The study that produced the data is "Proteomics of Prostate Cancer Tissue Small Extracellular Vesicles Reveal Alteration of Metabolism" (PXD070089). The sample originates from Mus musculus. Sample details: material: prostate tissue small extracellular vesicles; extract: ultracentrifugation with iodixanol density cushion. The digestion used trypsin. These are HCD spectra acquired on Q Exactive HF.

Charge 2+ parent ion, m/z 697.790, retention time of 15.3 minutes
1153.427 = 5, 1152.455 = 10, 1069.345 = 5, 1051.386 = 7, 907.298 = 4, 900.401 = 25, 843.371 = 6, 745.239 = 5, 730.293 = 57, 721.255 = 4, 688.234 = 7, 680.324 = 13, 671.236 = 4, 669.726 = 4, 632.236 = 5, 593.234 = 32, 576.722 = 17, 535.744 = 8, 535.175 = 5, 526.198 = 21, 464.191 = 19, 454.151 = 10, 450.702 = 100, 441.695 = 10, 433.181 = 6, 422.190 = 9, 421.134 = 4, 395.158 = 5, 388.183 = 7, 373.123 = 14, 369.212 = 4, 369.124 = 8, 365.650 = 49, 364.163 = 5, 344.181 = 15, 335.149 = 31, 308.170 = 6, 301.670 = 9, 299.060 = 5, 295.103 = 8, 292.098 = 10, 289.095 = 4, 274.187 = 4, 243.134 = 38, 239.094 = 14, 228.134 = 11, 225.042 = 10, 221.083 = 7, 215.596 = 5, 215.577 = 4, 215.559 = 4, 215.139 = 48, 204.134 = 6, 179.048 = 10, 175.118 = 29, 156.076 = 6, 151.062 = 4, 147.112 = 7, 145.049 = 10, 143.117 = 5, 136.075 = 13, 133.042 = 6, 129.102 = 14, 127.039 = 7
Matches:
  IETC(+47.98)GIHEEC(+57.02)R - 90%
Modifications: trioxidation on C4 and carbamidomethylation on C10; Explained intensity: 63%; Bonds covered: 9 of 10; Protein's organism: Mus musculus; Precursor neutral mass: 1393.565 Da
Fragment ions:
y1	175.118
y2	335.149
y3	464.191
y4	593.234
y5	730.293
y5²⁺	365.650
y6	843.371
y6²⁺	422.190
y7	900.401
y7²⁺	450.702
y8	1051.386
y8²⁺	526.198
y9²⁺	576.722
b2	243.134
b3	344.181
y7-H2O²⁺	441.695
y10-H2O²⁺	632.236
a2	215.139
int(GIH)	308.170
imm C(cam)	133.042